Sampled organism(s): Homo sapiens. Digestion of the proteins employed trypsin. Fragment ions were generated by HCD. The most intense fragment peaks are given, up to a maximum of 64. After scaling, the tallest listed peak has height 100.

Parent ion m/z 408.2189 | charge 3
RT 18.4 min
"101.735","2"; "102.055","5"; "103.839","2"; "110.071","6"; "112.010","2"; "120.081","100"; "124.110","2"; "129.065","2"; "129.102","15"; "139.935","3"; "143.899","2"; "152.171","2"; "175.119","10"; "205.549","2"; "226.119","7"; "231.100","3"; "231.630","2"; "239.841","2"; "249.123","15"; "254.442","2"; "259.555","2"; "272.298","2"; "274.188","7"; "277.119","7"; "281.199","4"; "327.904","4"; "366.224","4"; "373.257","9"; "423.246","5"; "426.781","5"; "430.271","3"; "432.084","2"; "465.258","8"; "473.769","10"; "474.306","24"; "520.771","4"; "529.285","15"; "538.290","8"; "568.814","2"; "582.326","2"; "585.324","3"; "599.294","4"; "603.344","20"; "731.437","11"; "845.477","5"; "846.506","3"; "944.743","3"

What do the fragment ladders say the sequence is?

Precursor (3+) at m/z 408.2189: neutral mass 1221.635 Da.

Reading the y ions from the C-terminus, with water plus a proton (19.018) as the start:
y1 175.119: +156.101 = R
y2 274.188: +99.069 = V
y3 373.257: +99.069 = V
y4 474.306: +101.049 = T
y5 603.344: +129.038 = E
y6 731.437: +128.093 = K
y7 845.477: +114.040 = N
Mass difference, last y ion to MH+: 377.17 = unidentified residues

So far the sequence reads (377.17 Da)NKETVVR, with masses in place of the unread parts.

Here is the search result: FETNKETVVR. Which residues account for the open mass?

Gap 377.17 -> FET (377.159)
Total: 1221.635 Da calculated, 1221.635 Da from the precursor.

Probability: 99%
What each peak is: 102.055 (Imm-E); 120.081 (Imm-F); 175.119 (y1); 231.100 (int ET); 249.123 (a2); 274.188 (y2); 277.119 (b2); 366.224 (y6++); 373.257 (y3); 423.246 (y7++); 465.258 (y8-NH3++); 473.769 (y8++); 474.306 (y4); 529.285 (y9-H2O++); 538.290 (y9++); 603.344 (y5); 731.437 (y6); 845.477 (y7)